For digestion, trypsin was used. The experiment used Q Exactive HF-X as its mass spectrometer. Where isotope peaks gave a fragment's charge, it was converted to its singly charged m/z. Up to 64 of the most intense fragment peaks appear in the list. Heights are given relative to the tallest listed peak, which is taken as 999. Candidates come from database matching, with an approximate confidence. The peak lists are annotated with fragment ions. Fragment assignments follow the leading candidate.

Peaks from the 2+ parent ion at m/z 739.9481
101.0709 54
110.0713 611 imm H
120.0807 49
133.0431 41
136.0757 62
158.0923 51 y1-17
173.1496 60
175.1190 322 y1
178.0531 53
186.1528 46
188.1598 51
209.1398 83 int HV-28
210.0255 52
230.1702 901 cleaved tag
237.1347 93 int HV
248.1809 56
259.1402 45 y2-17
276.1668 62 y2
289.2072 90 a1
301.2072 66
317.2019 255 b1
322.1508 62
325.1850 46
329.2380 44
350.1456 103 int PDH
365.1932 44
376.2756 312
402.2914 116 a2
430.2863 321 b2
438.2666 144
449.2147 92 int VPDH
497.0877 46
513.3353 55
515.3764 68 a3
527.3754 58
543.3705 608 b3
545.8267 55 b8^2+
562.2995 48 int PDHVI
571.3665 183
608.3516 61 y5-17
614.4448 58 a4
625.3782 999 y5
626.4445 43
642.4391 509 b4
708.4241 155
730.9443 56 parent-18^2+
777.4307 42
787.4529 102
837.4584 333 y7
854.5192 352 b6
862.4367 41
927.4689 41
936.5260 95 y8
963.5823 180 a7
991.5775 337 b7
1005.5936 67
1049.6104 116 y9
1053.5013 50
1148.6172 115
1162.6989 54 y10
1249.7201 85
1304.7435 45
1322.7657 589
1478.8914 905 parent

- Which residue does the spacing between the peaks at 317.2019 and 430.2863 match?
  Between the peaks lies a gap of 113.0844, matching leucine or isoleucine (L/I), for which the residue mass is 113.0841.

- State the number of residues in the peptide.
  The peptide is 11 residues long.

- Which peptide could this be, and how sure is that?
  1. [+229.1629]-SLLVPDHVITR (99%)

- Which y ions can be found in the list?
  y1, y2, y5, y7, y8, y9 and y10.

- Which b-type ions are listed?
  b1, b2, b3, b4, b6, b7 and b8.